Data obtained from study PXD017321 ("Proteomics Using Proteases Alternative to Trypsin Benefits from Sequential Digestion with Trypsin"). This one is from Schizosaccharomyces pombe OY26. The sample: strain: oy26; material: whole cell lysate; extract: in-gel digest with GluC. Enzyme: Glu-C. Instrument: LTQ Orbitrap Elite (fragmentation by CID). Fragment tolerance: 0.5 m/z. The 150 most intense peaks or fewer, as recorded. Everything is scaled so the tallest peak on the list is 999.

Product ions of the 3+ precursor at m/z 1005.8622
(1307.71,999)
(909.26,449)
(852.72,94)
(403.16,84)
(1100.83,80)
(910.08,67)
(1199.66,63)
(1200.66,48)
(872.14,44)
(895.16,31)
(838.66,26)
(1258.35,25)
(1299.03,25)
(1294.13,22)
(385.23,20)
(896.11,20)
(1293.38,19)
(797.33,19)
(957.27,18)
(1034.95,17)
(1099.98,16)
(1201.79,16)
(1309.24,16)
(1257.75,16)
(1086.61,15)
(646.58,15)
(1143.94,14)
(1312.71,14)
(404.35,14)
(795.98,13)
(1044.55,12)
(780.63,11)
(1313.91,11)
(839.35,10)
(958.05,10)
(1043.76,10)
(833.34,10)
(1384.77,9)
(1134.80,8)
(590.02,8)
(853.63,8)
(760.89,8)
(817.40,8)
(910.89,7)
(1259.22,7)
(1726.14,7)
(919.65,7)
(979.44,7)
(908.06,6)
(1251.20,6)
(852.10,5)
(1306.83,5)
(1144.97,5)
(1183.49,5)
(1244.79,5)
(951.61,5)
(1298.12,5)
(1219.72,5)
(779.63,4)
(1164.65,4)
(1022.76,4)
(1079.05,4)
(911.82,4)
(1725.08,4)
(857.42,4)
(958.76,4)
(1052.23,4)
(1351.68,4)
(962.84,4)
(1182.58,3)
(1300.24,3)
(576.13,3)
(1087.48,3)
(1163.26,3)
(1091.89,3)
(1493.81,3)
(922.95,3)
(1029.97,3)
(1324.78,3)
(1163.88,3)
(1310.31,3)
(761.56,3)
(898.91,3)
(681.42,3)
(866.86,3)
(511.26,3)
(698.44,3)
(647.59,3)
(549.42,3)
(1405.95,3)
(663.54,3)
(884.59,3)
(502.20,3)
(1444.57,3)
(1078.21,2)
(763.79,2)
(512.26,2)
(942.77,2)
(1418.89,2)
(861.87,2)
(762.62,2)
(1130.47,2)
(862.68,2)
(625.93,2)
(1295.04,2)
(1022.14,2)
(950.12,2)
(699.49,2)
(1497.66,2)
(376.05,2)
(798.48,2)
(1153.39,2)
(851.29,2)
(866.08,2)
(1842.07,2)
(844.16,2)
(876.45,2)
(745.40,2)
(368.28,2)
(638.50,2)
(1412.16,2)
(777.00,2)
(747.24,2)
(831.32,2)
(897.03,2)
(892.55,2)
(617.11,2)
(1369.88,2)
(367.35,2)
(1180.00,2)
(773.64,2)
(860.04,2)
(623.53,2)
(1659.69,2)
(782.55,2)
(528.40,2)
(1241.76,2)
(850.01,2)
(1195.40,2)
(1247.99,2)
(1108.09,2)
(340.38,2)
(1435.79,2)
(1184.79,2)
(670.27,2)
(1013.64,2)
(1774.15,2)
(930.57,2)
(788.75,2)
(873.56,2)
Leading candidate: SARVNYPSFRIPMAIIPATISNNVPGTE (90%)
Calculated monoisotopic mass: 3014.5648 Da
Neutral mass: 3014.565 Da
Ions assigned:
  909.26 b16 2+
  852.72 b15 2+
  403.16 y4
  1199.66 y12
  872.14 b24 3+
  1299.03 b24-NH3 2+
  404.35 y4 13C